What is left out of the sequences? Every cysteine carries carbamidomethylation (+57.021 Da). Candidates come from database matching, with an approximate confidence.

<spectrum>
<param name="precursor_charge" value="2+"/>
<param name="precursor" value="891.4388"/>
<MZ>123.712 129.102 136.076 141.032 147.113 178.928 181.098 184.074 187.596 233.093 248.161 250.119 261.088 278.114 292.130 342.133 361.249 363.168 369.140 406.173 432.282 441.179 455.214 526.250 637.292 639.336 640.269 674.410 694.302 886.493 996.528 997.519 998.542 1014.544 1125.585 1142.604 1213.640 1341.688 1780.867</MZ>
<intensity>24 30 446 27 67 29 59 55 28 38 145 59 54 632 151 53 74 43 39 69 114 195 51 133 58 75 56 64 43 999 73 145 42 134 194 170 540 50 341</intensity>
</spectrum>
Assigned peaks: 147.113 -> y1 +K, 248.161 -> y2 +T, 361.249 -> y3 +L, 432.282 -> y4 +A, 674.410 -> y6 +EL, 886.493 -> y8 +PD, 1014.544 -> y9 +Q, 1142.604 -> y10 +Q, 1213.640 -> y11 +A, 1341.688 -> y12 +Q, 278.114 -> b2 +YN, 441.179 -> b3 +Y, 640.269 -> b5 +QA, 129.102 -> y1-H2O, 996.528 -> y9-H2O, 997.519 -> y9-NH3, 1125.585 -> y10-NH3, 261.088 -> b2-NH3, 250.119 -> a2, 292.130 -> int. YQ, 342.133 -> int. PDE, 363.168 -> int. YQA, 406.173 -> int. NYQ, 455.214 -> int. PDEL, 526.250 -> int. PDELA, 639.336 -> int. PDELAL, 136.076 -> immonium Y
Matches: {"YNYQAQQPDELALTK": "secure"}
Modifications: none
Molecular formula: C79H120N20O27
Error: -0.1 ppm
Matched intensity: 86%
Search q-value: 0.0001
Protein: Cytoplasmic protein NCK1 isoform X1 (LOC113493064, A0A7E5VEH1)
Residues: 148-162
Observed mass: 1780.863 Da
Order not fixed by the main ion series: Y1-N2, P8-D9, E10-L11

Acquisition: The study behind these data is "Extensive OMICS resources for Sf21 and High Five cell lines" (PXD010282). The study's record names Spodoptera frugiperda and Trichoplusia ni. Experimental condition: strain: High Five; material: cells; extract: tryptic peptides, high pH reversed-phase prefractionated; method: MaxQuant Andromeda peak list, HCD FTMS. Proteolytic enzyme: trypsin. Note that fragments of known charge are reported as if singly charged.